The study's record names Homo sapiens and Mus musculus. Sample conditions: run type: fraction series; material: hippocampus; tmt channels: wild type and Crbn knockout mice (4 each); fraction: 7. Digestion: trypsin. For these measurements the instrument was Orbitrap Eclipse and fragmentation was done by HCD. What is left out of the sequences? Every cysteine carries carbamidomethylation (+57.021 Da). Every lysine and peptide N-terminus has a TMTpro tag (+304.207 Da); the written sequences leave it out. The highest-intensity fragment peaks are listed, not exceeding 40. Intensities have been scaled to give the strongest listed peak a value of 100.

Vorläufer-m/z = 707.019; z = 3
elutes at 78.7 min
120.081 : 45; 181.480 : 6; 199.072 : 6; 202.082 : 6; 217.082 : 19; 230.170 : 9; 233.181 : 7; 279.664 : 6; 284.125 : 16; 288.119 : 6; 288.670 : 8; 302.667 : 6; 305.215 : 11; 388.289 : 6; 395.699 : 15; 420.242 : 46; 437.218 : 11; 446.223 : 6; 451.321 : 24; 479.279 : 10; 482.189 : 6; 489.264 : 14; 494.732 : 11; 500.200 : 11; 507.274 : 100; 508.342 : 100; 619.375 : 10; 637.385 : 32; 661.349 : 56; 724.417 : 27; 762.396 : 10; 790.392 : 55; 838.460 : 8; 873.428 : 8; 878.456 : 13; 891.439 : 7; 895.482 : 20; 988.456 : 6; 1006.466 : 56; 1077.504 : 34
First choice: DSPGETDAFGNSEGK [high, 99%]
Modified residues: only the fixed ones
Monoisotopic mass: 2118.0362 Da
Intensity explained: 88%
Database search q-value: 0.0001
From protein: Glutaminase kidney isoform, mitochondrial (Gls, D3Z7P3)
Residues: 112-126
Organism: Mus musculus
Neutral mass: 2118.035 Da
Residues the ladder does not order: P3-G4
Explained peaks: b2 (507.27) | y2 (508.34) | b7 (1006.47) | b4 (661.35) | b5 (790.39) | b1 (420.24) | F immonium (120.08) | b8 (1077.50) | y3 (637.39) | y4 (724.42) | y1 (451.32) | y6 (895.48) | internal TD (217.08) | internal PGE (284.13) | b2-18 (489.26) | y6-17 (878.46) | intact tag (305.22) | internal PGETD (500.20) | a5 (762.40) | a2 (479.28) | y3-18 (619.38) | y5 (838.46) | b6-18 (873.43) | b6 (891.44) | internal GET (288.12) | b7-18 (988.46) | internal TD-18 (199.07) | internal NS (202.08)